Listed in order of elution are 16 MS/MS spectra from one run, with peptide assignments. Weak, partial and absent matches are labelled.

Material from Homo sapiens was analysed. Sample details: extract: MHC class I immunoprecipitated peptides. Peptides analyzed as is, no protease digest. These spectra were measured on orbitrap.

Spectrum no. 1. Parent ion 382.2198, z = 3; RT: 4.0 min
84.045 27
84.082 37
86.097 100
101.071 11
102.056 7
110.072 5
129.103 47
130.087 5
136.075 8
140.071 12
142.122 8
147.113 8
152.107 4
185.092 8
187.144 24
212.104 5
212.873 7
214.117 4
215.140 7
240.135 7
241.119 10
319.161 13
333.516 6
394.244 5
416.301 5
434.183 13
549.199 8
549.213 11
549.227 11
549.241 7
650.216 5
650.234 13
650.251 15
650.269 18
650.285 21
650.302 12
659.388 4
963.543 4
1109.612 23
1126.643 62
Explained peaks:
147.11: y1 +K
416.30: y3 +LR
659.39: y5 +EN
394.24: y6++ +K
129.10: y1-H2O
130.09: y1-NH3
212.10: b2-H2O
101.07: a1
84.05: imm. E-H2O
84.08: imm. K-NH3
86.10: imm. L/I
102.06: imm. E
Putative peptide: QTQKENLRK (very likely) / SLERENIRK (long shot)
Error: +1.4 ppm; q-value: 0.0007; Source protein: Large ribosomal subunit protein uL29 (RPL35, P42766); Species: Homo sapiens

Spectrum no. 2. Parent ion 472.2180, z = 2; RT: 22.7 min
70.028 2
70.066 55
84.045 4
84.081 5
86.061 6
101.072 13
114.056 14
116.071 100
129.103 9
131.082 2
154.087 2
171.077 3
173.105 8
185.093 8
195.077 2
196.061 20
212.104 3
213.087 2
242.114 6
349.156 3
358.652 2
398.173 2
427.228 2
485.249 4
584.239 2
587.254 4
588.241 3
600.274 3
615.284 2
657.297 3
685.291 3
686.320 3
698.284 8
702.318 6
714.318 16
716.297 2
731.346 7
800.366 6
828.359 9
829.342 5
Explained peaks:
116.07: y1 +P
615.28: y6
702.32: y7 +S
114.06: b1 +[Acetyl]-A
242.11: b2 +Q
485.25: b4 +SR
600.27: b5 +D
657.30: b6 +G
714.32: b7 +G
828.36: b8 +N
212.10: y2-H2O
213.09: y2-NH3
685.29: y7-NH3
86.06: a1
686.32: a7
800.37: a8
70.07: imm. P
84.05: imm. Q-NH3
101.07: imm. Q
Putative peptide: [Acetyl]-AQSRDGGNP (near certain)
Error: +6.3 ppm; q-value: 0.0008; Source protein: Secretory carrier-associated membrane protein 3 (SCAMP3, O14828); Species: Homo sapiens

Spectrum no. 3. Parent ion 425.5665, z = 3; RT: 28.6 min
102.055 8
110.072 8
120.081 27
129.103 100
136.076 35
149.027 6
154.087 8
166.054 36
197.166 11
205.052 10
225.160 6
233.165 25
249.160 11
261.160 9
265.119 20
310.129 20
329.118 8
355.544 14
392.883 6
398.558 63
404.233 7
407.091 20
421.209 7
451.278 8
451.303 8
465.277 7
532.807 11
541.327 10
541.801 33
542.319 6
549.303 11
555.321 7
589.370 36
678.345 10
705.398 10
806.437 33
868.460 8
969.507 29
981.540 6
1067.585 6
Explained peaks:
166.05: y1 +M[Oxidation]
329.12: y2 +Y
555.32: b9++
265.12: y2-CH4SO
421.21: y4-CH4SO
549.30: y5-CH4SO
678.35: y6-CH4SO
806.44: y7-CH4SO
969.51: y8-CH4SO
225.16: b2-NH3
465.28: b8-NH3++
404.23: p-CH4SO+++
102.06: imm. E
136.08: imm. Y
Putative peptide: KLYKEKGVYM[Oxidation] (toss-up)

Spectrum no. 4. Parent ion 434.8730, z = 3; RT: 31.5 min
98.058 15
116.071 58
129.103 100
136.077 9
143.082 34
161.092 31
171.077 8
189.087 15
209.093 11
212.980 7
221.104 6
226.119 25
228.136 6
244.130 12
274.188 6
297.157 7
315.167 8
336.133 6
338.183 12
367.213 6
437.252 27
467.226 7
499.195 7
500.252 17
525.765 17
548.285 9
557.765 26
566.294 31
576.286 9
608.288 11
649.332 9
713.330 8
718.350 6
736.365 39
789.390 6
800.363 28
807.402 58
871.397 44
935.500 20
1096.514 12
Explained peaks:
338.18: y2 +RY
437.25: y3 +V
566.29: y4 +E
713.33: y5 +M[Oxidation]
800.36: y6 +S
871.40: y7 +A
500.25: y8++ +K
557.77: y9++ +D
608.29: y10++ +T
189.09: b2 +ST
548.29: y4-H2O
649.33: y5-CH4SO
736.37: y6-CH4SO
807.40: y7-CH4SO
935.50: y8-CH4SO
1096.51: y9-H2O
525.77: y9-CH4SO++
576.29: y10-CH4SO++
171.08: b2-H2O
161.09: a2
315.17: int DKA
136.08: imm. Y
Putative peptide: STDKASM[Oxidation]EVRY (near certain)
Error: +3.8 ppm; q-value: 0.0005; Source protein: Holliday junction recognition protein (HJURP, Q8NCD3); Species: Homo sapiens

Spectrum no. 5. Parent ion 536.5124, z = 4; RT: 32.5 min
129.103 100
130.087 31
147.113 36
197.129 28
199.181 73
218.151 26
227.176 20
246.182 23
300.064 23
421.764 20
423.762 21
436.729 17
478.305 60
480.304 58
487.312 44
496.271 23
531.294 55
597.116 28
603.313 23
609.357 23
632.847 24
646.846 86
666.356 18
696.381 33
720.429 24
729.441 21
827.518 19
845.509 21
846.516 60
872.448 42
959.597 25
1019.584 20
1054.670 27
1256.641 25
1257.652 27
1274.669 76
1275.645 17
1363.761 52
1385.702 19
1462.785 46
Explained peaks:
666.36: y5
1256.64: y10
1385.70: y11 +E
1257.65: y10 13C
Putative peptide: QLDDQSAETHSHKQSRLY (toss-up)

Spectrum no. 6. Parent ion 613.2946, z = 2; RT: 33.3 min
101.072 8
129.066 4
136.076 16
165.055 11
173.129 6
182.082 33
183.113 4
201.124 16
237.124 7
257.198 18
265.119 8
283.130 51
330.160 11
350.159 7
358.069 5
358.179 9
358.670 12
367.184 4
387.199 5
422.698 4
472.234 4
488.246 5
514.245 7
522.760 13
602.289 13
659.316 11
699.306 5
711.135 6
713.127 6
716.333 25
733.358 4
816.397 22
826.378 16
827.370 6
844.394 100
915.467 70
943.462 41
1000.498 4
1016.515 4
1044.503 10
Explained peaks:
182.08: y1 +Y
283.13: y2 +T
387.20: b3 +RTE
488.25: b4 +T
602.29: b5 +N
659.32: b6 +G
330.16: b6++
716.33: b7 +G
358.67: b7++
844.39: b8 +Q
422.70: b8++
943.46: b9 +V
472.23: b9++
1044.50: b10 +T
522.76: b10++
265.12: y2-H2O
699.31: b7-NH3
350.16: b7-NH3++
826.38: b8-H2O
827.37: b8-NH3
514.25: b10-NH3++
816.40: a8
915.47: a9
1016.52: a10
173.13: int VT-CO
183.11: int VT-H2O
201.12: int VT
101.07: imm. Q
136.08: imm. Y
Putative peptide: RTETNGGQVTY (near certain)
Error: +1.0 ppm; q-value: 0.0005; Source protein: Upstream stimulatory factor 2 (USF2, Q15853); Species: Homo sapiens

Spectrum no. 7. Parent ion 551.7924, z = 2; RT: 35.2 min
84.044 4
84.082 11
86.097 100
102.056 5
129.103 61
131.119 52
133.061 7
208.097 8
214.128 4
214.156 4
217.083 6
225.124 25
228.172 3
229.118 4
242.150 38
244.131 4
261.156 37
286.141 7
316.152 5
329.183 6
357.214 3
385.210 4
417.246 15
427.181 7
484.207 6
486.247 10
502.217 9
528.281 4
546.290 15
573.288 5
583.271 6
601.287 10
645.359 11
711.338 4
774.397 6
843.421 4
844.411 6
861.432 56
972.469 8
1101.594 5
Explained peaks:
133.06: y1 +N
261.16: y2 +K
417.25: y4 +GV
546.29: y5 +E
645.36: y6 +V
774.40: y7 +E
861.43: y8 +S
242.15: b2 +LQ
329.18: b3 +S
244.13: y2-NH3
528.28: y5-H2O
843.42: y8-H2O
844.41: y8-NH3
972.47: y9-NH3
486.25: y9-H2O++
225.12: b2-NH3
214.16: a2
217.08: int SE
228.17: int VK
229.12: int EV
286.14: int VEG
316.15: int SEV
385.21: int VEGV
84.04: imm. E-H2O
84.08: imm. K-NH3
86.10: imm. L/I
102.06: imm. E
Putative peptide: LQSEVEGVKN (near certain)
Error: +3.3 ppm; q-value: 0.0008; Source protein: Vesicle-associated membrane protein 8 (VAMP8, Q9BV40); Species: Homo sapiens

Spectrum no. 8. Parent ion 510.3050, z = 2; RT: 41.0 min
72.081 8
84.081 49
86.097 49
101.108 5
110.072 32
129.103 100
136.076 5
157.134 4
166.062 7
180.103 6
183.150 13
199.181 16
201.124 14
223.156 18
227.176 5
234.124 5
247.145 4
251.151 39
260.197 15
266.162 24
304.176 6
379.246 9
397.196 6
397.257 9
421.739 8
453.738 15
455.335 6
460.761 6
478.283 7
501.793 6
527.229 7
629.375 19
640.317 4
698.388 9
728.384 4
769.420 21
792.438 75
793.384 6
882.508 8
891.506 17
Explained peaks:
629.38: y6
792.44: y7 +Y
891.51: y8 +V
101.11: a1
501.79: p-NH3++
72.08: imm. V
84.08: imm. K-NH3
86.10: imm. L/I
136.08: imm. Y
Putative peptide: KVYGNIRAV (very likely)
Error: +3.0 ppm; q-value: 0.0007; Source protein: RNA-binding protein PNO1 (PNO1, Q9NRX1); Species: Homo sapiens

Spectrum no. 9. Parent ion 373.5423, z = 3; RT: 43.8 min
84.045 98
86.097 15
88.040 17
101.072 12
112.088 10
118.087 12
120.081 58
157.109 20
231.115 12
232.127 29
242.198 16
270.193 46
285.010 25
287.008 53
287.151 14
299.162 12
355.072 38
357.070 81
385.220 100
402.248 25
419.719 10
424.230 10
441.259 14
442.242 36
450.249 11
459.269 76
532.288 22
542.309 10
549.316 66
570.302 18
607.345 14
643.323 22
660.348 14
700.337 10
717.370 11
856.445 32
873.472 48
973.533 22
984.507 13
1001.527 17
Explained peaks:
118.09: y1 +V
402.25: y3 +RQ
549.32: y4 +F
270.19: b2 +RL
385.22: b3 +D
442.24: b4 +G
570.30: b5 +Q
717.37: b6 +F
873.47: b7 +R
1001.53: b8 +Q
532.29: y4-NH3
660.35: y5-NH3
424.23: b4-H2O
700.34: b6-NH3
856.45: b7-NH3
984.51: b8-NH3
242.20: a2
542.31: a5
973.53: a8
84.05: imm. Q-NH3
86.10: imm. L/I
88.04: imm. D
101.07: imm. Q
112.09: imm. R-NH3
120.08: imm. F
Putative peptide: RLDGQFRQV (near certain)
Error: +5.2 ppm; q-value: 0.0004; Source protein: Low-density lipoprotein receptor-related protein 5 (LRP5, O75197); Species: Homo sapiens

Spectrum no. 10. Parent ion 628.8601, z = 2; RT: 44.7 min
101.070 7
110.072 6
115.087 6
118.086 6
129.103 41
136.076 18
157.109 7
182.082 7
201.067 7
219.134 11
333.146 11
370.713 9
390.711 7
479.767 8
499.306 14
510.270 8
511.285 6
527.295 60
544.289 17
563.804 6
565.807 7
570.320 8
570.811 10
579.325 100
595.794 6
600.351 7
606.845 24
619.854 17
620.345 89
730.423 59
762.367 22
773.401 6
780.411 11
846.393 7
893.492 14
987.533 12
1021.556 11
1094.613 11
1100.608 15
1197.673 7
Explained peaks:
118.09: y1 +V
219.13: y2 +T
730.42: y7
987.53: y10 +AAD
1100.61: y11 +L
527.30: b5
370.71: b7++ +GR
570.32: b11++
510.27: b5-NH3
780.41: b8-NH3
390.71: b8-NH3++
893.49: b9-NH3
1021.56: b10-NH3
511.29: b10-NH3++
619.85: p-H2O++
620.35: p-NH3++
101.07: imm. Q
Putative peptide: RLAADGRGLQTV (near certain)
Error: +4.7 ppm; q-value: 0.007; Source protein: SNW domain-containing protein 1 (SNW1, Q13573); Species: Homo sapiens

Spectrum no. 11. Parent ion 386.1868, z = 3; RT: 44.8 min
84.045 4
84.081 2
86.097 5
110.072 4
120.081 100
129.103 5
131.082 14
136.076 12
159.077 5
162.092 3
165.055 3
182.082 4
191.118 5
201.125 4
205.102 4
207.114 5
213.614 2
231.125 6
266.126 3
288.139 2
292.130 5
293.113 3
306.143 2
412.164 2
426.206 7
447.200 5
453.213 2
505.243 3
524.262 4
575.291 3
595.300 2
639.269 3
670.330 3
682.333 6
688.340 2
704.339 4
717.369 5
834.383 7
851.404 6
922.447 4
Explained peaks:
182.08: y1 +Y
447.20: y3 +HQ
575.29: y4 +K
704.34: y5 +E
851.40: y6 +F
426.21: y6++
922.45: y7 +A
505.24: y8++ +S
306.14: b3 +FSA
453.21: b4 +F
292.13: y2-H2O
293.11: y2-NH3
834.38: y6-NH3
288.14: b3-H2O
207.11: a2
131.08: int SA-CO
159.08: int SA
266.13: int HQ
84.05: imm. E-H2O
84.08: imm. K-NH3
110.07: imm. H
120.08: imm. F
136.08: imm. Y
Putative peptide: FSAFEKHQY (near certain)
Error: +3.2 ppm; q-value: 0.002; Source protein: General transcription factor IIF subunit 2 (GTF2F2, P13984); Species: Homo sapiens

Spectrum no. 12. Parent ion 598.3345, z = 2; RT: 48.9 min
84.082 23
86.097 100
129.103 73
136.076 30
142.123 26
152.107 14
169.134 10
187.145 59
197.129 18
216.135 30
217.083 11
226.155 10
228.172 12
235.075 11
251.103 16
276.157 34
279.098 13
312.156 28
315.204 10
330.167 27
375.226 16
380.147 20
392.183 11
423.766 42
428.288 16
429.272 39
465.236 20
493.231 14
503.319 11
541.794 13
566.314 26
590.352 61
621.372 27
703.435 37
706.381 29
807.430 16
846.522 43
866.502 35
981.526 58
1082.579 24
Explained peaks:
276.16: y2 +KE
375.23: y3 +V
503.32: y4 +K
590.35: y5 +S
703.44: y6 +I
866.50: y7 +Y
981.53: y8 +D
1082.58: y9 +T
541.79: y9++
330.17: b3 +LTD
493.23: b4 +Y
197.13: b2-H2O
312.16: b3-H2O
187.15: a2
465.24: a4
216.14: int SK
217.08: int TD
228.17: int KV
251.10: int DY-CO
279.10: int DY
315.20: int SKV
380.15: int TDY
392.18: int DYI
428.29: int ISKV
84.08: imm. K-NH3
86.10: imm. L/I
136.08: imm. Y
Putative peptide: LTDYISKVKE (near certain)
Error: +4.0 ppm; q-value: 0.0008; Source protein: PRA1 family protein 3 (ARL6IP5, O75915); Species: Homo sapiens

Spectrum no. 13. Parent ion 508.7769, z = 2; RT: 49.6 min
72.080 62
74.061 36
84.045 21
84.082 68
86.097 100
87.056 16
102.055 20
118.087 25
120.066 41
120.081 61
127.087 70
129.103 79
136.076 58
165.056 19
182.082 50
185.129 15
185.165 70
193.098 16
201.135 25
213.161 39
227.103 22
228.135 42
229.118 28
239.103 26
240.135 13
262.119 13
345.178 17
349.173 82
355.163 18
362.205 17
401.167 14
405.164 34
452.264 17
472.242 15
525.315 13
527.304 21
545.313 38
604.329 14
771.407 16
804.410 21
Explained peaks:
118.09: y1 +V
472.24: y4 +PEQ
545.31: b5
771.41: b7 +PE
228.14: y2-H2O
229.12: y2-NH3
527.30: b5-H2O
355.16: int PEQ
72.08: imm. V
74.06: imm. T
84.05: imm. E-H2O
84.08: imm. K-NH3
86.10: imm. L/I
102.06: imm. E
Putative peptide: KIMATPEQV (very likely)
Error: +2.0 ppm; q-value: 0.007; Source protein: X-ray repair cross-complementing protein 6 (XRCC6, P12956); Species: Homo sapiens

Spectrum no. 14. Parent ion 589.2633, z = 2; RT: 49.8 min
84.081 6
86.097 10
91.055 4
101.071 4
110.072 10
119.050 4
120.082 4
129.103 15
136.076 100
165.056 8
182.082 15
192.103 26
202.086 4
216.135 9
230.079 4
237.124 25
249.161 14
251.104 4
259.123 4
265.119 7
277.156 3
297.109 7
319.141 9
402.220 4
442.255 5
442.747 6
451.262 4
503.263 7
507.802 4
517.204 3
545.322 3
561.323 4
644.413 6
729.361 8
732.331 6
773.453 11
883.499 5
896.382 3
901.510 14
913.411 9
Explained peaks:
182.08: y1 +Y
297.11: y2 +D
913.41: y7
265.12: b2 +YT
896.38: y7-NH3
237.12: a2
216.14: int SK
230.08: int ND
503.26: int TSKW
517.20: int WTND
84.08: imm. K-NH3
136.08: imm. Y
Putative peptide: YTSKWTNDY (very likely)
Error: +2.8 ppm; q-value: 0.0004; Source protein: Exostosin-1 (EXT1, Q16394); Species: Homo sapiens

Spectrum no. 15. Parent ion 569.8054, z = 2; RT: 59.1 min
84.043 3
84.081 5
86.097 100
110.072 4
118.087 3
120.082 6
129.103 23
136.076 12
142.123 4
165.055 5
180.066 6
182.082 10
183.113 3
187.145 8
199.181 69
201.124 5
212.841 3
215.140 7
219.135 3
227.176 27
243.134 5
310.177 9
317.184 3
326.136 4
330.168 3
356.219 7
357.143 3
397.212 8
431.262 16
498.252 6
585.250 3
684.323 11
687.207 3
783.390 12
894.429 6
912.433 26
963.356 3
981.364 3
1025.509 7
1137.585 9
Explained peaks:
182.08: y1 +Y
310.18: y2 +K
397.21: y3 +S
684.32: y6 +DAT
783.39: y7 +V
912.43: y8 +E
1025.51: y9 +L
227.18: b2 +LL
356.22: b3 +E
894.43: y8-H2O
199.18: a2
215.14: int LE-CO
243.13: int LE
317.18: int TSK
84.04: imm. E-H2O
84.08: imm. K-NH3
86.10: imm. L/I
136.08: imm. Y
Putative peptide: LLEVDATSKY (near certain)
Error: +3.9 ppm; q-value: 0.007; Source protein: Protein TASOR (TASOR, Q9UK61); Species: Homo sapiens

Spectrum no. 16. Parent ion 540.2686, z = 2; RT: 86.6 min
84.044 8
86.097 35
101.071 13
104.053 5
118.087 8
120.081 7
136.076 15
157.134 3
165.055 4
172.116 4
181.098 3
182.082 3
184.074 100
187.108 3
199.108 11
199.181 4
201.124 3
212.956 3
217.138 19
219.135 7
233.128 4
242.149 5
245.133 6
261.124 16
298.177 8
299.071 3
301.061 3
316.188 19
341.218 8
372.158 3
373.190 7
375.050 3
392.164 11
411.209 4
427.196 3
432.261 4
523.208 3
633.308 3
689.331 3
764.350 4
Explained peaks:
118.09: y1 +V
219.14: y2 +T
316.19: y3 +P
245.13: b2 +ML
373.19: b3 +Q
633.31: b5 +PY
764.35: b6 +M
201.12: y2-H2O
298.18: y3-H2O
689.33: y6-H2O
217.14: a2
392.16: int PYM
84.04: imm. Q-NH3
86.10: imm. L/I
101.07: imm. Q
104.05: imm. M
136.08: imm. Y
Putative peptide: MLQPYMPTV (near certain)
Error: +3.3 ppm; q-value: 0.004; Source protein: Methionine--tRNA ligase, cytoplasmic (MARS1, P56192); Species: Homo sapiens